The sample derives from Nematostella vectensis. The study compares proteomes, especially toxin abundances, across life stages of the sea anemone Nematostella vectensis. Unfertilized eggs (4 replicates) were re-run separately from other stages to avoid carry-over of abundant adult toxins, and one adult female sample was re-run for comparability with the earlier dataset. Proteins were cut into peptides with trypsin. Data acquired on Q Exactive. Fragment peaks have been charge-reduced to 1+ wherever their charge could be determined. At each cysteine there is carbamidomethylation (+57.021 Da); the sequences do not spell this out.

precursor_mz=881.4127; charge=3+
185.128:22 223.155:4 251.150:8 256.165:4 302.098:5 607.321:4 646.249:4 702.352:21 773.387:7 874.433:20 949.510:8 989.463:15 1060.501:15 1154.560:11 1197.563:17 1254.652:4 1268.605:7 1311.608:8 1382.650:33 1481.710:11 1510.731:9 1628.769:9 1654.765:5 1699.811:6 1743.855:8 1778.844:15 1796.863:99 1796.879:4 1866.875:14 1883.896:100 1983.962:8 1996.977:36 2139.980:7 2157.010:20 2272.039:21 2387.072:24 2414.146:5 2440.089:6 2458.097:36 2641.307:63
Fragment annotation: 702.352 -> y6 | 773.387 -> y7 +A | 874.433 -> y8 +T | 989.463 -> y9 +D | 1060.501 -> y10 +A | 1197.563 -> y11 +H | 1311.608 -> y12 +N | 1382.650 -> y13 +A | 1481.710 -> y14 +V | 1628.769 -> y15 +F | 1699.811 -> y16 +A | 1796.863 -> y17 +P | 1883.896 -> y18 +S | 1996.977 -> y19 +L | 2157.010 -> y20 +C | 2272.039 -> y21 +D | 2387.072 -> y22 +D | 2458.097 -> y23 +A | 185.128 -> b2 +AI | 256.165 -> b3 +A | 646.249 -> b6 +DDC | 1778.844 -> y17-18 | 1866.875 -> y18-17 | 2139.980 -> y20-17 | 2440.089 -> y23-18 | 302.098 -> internal ADD
Shortlist:
  AIADDCLSPAFVANHADTAPNSTQR (99%)
Modifications: only the fixed ones
Error: -1.1 ppm
Matched intensity: 79%
Bond coverage: 18 of 24
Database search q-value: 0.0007
Protein match: Programmed cell death protein 4 (NEMVEDRAFT_v1g233387, A7SMV1)
Protein positions: 245-269